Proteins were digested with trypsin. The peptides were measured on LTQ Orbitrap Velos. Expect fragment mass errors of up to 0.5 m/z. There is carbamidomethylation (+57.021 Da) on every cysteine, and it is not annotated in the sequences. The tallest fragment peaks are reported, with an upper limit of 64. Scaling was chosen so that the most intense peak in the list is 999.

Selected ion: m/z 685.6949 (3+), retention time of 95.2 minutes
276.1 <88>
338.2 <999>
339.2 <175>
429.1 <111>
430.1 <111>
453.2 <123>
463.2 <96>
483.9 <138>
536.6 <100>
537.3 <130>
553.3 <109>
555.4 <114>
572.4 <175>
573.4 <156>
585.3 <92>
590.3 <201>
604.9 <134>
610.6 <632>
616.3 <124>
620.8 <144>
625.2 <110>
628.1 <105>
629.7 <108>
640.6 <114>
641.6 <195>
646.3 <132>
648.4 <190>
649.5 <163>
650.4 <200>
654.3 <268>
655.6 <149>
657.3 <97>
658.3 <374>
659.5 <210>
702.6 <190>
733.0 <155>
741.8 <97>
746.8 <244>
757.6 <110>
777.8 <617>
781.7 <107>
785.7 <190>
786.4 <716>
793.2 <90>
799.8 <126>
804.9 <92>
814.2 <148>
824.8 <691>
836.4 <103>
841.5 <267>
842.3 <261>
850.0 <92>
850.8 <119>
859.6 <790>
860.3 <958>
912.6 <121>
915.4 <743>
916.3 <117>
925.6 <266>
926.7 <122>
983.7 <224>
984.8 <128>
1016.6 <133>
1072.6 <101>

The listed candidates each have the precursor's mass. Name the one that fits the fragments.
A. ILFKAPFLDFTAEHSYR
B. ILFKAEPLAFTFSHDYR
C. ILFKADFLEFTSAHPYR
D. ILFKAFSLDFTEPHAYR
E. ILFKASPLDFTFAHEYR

B = ILFKAEPLAFTFSHDYR. Tally of matched b and y ions: 7 for A, 21 for B, 9 for C, 8 for D and 9 for E.

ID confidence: high
Assigned peaks: 338.2 -> y2, 453.2 -> y3, 590.3 -> y4, 925.6 -> y7, 1072.6 -> y8, 777.8 -> y13²⁺, 841.5 -> y14²⁺, 915.4 -> y15²⁺, 610.6 -> y15³⁺, 702.6 -> b6, 912.6 -> b8, 983.7 -> b9, 859.6 -> b15²⁺, 793.2 -> b14-H2O²⁺, 572.4 -> y9²⁺ or y4-H2O, 926.7 -> y7+i, 984.8 -> b9+i